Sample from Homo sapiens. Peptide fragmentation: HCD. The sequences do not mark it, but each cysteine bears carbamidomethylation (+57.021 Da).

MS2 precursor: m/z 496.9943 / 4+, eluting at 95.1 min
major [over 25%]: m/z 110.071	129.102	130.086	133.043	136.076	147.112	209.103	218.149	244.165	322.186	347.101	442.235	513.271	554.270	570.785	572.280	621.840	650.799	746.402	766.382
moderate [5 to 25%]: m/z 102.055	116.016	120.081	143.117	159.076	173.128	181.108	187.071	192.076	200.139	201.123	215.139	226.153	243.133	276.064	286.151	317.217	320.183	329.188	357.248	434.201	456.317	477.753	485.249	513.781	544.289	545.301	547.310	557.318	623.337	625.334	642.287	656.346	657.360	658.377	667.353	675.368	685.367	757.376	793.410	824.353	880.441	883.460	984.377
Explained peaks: 102.055 = immonium E, 110.071 = immonium H, 129.102 = y(1)-18, 130.086 = y(1)-17, 133.043 = immonium C(cam), 136.076 = immonium Y, 147.112 = y(1), 159.076 = DA-28 internal, 181.108 = a(2), 187.071 = DA internal, 200.139 = y(2)-18, 201.123 = y(2)-17, 209.103 = b(2), 218.149 = y(2), 276.064 = CD internal, 317.217 = y(3), 322.186 = b(3), 347.101 = CDA internal, 434.201 = y(12)^3, 442.235 = y(8)^2, 477.753 = y(9)^2, 485.249 = b(4), 513.271 = y(10)^2, 544.289 = a(5), 547.310 = y(5), 554.270 = b(5)-18, 570.785 = y(11)^2, 572.280 = b(5), 642.287 = y(12)-17^2, 650.799 = y(12)^2, 657.360 = y(6)-18, 667.353 = b(6)-18, 675.368 = y(6), 685.367 = b(6), 746.402 = y(7), 883.460 = y(8)
Call: AHLYSLCDAAHAQTEVAK
Certainty: 99%
Modified residues: only the fixed ones; Calculated mass: 1983.9473 Da; Matched intensity: 71%; Bonds covered: 15 of 17; Protein match: Mitochondrial import receptor subunit TOM70 (TOMM70, O94826); Residues: 582-599; Precursor neutral mass: 1983.948 Da